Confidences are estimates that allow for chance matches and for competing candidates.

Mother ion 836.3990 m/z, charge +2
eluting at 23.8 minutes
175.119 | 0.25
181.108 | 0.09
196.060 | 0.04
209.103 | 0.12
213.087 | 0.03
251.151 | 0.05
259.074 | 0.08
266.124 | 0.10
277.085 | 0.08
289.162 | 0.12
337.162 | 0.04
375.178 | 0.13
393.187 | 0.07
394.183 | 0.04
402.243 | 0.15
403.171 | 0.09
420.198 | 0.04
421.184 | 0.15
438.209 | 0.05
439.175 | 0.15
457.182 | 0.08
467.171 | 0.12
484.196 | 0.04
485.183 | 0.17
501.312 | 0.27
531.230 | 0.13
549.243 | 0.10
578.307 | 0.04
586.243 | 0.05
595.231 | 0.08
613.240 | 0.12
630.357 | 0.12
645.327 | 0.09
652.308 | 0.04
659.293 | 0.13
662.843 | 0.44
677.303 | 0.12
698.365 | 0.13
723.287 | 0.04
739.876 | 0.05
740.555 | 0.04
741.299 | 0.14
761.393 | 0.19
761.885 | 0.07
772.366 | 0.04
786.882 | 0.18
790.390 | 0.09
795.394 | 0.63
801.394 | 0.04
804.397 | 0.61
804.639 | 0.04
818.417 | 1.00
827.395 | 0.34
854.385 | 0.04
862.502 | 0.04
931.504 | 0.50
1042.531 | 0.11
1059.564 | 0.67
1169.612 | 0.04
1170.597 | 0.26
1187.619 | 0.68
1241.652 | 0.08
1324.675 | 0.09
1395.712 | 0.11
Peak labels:
m/z 175.119: y1
m/z 181.108: AH-CO internal
m/z 209.103: AH internal
m/z 213.087: b2-CH4SO
m/z 259.074: b2-H2O
m/z 266.124: HQ internal
m/z 277.085: b2
m/z 289.162: y2
m/z 337.162: AHQ internal
m/z 394.183: HQQ internal
m/z 402.243: y3
m/z 421.184: b4-CH4SO
m/z 467.171: b4-H2O
m/z 484.196: M(+15.99)AHQ internal
m/z 485.183: b4
m/z 501.312: y4
m/z 549.243: b5-CH4SO
m/z 586.243: b10++
m/z 595.231: b5-H2O
m/z 613.240: b5
m/z 630.357: y5
m/z 662.843: y11++
m/z 677.303: b6-CH4SO
m/z 698.365: y12++
m/z 723.287: b6-H2O
m/z 741.299: b6
m/z 761.393: y6
m/z 801.394: y7-NH3
m/z 804.397: parent-CH4SO++
m/z 818.417: y7
m/z 827.395: parent-H2O++
m/z 854.385: b7
m/z 931.504: y8
m/z 1042.531: y9-NH3
m/z 1059.564: y9
m/z 1169.612: y10-H2O
m/z 1170.597: y10-NH3
m/z 1187.619: y10
m/z 1324.675: y11
m/z 1395.712: y12
Call: EM(+15.99)AHQQIGMEVLNR
Estimated probability: 99%
Mass error: -2.0 ppm
Matched intensity: 77%
Backbone bonds with an ion: 12 of 13
Order not shown by the fragments: E1-M2

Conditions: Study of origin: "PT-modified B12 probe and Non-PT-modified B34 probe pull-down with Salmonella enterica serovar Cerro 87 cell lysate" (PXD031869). The sample is from Salmonella enterica subsp. enterica serovar Cerro. Streptavidin bead pull-down with biotinylated DNA probes, SDS-PAGE, in-gel trypsin digestion, Strata X desalting, nano-LC C18 (44 min gradient), Q Exactive HCD MS/MS, Mascot search. Proteolytic enzyme: trypsin. The instrument was Q Exactive.